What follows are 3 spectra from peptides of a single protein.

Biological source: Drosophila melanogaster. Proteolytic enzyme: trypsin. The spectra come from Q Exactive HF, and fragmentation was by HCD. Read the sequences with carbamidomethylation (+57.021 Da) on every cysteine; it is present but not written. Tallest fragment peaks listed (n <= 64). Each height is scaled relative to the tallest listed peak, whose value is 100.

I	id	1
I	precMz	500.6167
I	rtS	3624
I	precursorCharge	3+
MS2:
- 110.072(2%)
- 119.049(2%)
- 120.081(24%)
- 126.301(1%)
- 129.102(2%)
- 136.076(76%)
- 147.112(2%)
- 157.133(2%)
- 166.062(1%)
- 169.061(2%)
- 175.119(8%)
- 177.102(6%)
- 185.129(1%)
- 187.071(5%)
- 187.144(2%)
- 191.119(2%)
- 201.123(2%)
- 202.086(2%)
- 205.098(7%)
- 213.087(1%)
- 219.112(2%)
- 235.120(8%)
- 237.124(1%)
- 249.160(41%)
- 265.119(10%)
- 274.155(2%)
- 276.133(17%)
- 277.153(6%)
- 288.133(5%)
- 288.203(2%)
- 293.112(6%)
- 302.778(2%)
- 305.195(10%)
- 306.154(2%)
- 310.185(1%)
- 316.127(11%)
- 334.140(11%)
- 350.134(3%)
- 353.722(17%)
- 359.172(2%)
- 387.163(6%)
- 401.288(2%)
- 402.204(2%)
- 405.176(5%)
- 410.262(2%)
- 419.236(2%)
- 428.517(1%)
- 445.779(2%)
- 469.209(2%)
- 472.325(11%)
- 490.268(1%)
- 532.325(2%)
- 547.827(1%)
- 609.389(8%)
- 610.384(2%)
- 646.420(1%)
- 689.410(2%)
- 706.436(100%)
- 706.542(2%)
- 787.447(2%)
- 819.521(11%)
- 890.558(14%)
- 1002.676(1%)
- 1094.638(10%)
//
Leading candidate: IYEGFALPHAILR (prob. 99%)
Assigned peaks: 175.119: y1, 288.203: y2, 401.288: y3, 472.325: y4, 609.389: y5, 305.195: y5²⁺, 706.436: y6, 353.722: y6²⁺, 819.521: y7, 410.262: y7²⁺, 890.558: y8, 445.779: y8²⁺, 1094.638: y10, 547.827: y10²⁺, 277.153: b2, 689.410: y6-NH3, 249.160: a2, 157.133: AL-CO internal, 169.061: EG-H2O internal, 177.102: GF-CO internal, 185.129: AL internal, 187.071: EG internal, 191.119: FA-CO internal, 205.098: GF internal, 219.112: FA internal, 235.120: PH internal, 265.119: YE-CO internal, 276.133: GFA internal, 293.112: YE internal, 306.154: PHA internal, 316.127: EGF-H2O internal, 334.140: EGF internal, 350.134: YEG internal, 405.176: EGFA internal, 532.325: PHAIL internal, 110.072: H immonium, 120.081: F immonium, 136.076: Y immonium

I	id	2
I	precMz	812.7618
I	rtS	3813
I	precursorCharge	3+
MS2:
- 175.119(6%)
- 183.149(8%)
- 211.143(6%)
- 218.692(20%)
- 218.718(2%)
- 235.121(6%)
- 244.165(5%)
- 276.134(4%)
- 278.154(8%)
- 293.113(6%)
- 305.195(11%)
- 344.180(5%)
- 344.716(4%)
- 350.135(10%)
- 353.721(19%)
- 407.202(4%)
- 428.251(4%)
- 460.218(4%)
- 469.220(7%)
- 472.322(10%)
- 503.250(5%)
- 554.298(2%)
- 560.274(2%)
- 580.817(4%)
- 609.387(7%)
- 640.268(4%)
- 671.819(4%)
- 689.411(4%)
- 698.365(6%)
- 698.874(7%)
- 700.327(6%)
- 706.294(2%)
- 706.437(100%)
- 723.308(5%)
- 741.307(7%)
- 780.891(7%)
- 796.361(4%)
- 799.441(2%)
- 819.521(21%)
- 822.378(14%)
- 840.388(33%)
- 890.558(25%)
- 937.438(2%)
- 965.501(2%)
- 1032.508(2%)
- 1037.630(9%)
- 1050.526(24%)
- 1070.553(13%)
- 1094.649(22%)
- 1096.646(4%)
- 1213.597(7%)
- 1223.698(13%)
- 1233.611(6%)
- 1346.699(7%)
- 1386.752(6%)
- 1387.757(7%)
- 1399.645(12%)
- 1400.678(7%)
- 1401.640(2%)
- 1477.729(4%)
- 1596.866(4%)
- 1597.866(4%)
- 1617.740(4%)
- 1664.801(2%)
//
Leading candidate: SGDGVSHTVPIYEGFALPHAILR (prob. 99%)
Assigned peaks: 175.119: y1, 472.322: y4, 609.387: y5, 305.195: y5²⁺, 706.437: y6, 353.721: y6²⁺, 819.521: y7, 890.558: y8, 1037.630: y9, 1094.649: y10, 1223.698: y11, 1386.752: y12, 1596.866: y14, 640.268: b7, 741.307: b8, 840.388: b9, 937.438: b10, 469.220: b10²⁺, 1050.526: b11, 1213.597: b12, 671.819: b13²⁺, 1399.645: b14, 700.327: b14²⁺, 1617.740: b16, 689.411: y6-NH3, 723.308: b8-H2O, 822.378: b9-H2O, 460.218: b10-H2O²⁺, 1032.508: b11-H2O, 183.149: PI-CO internal, 211.143: PI internal, 235.121: PH internal, 276.134: GFA internal, 293.113: YE internal, 350.135: YEG internal, 503.250: PIYE internal, 560.274: PIYEG internal, 1387.757: y12 13C, 1597.866: y14 13C

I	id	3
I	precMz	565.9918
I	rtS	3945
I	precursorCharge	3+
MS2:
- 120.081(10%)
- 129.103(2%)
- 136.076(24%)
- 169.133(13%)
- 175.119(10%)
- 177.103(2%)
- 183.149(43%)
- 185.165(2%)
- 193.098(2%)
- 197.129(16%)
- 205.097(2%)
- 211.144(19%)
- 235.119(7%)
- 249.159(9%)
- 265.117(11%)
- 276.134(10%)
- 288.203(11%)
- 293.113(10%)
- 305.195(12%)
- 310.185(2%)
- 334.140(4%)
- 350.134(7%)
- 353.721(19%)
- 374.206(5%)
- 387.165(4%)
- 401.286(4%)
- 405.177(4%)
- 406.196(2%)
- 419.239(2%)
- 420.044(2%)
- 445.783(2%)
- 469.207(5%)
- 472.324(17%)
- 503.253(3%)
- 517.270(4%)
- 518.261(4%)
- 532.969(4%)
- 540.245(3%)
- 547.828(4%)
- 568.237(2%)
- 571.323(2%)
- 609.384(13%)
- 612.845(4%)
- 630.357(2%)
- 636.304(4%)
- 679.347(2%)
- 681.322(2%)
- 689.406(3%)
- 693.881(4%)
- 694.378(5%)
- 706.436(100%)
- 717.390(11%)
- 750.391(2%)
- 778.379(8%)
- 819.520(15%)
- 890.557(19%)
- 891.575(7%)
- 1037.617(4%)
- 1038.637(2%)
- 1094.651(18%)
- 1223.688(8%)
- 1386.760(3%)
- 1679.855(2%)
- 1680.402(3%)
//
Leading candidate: VPIYEGFALPHAILR (prob. 99%)
Assigned peaks: 175.119: y1, 288.203: y2, 401.286: y3, 472.324: y4, 609.384: y5, 305.195: y5²⁺, 706.436: y6, 353.721: y6²⁺, 819.520: y7, 890.557: y8, 445.783: y8²⁺, 1037.617: y9, 1094.651: y10, 547.828: y10²⁺, 1223.688: y11, 1386.760: y12, 693.881: y12²⁺, 532.969: y14³⁺, 197.129: b2, 689.406: y6-NH3, 169.133: a2, 177.103: GF-CO internal, 183.149: PI-CO internal, 205.097: GF internal, 211.144: PI internal, 235.119: PH internal, 265.117: YE-CO internal, 276.134: GFA internal, 293.113: YE internal, 334.140: EGF internal, 350.134: YEG internal, 374.206: PIY internal, 405.177: EGFA internal, 406.196: IYE internal, 419.239: ALPH internal, 503.253: PIYE internal, 120.081: F immonium, 136.076: Y immonium, 694.378: y12²⁺ 13C

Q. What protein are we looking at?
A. Actin, indirect flight muscle (Act88F, P83967).

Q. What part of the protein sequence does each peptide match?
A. SGDGVSHTVPIYEGFALPHAILR (156-178), VPIYEGFALPHAILR (164-178), IYEGFALPHAILR (166-178).

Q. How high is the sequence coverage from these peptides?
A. Coverage: 23 of 376 residues, 6%.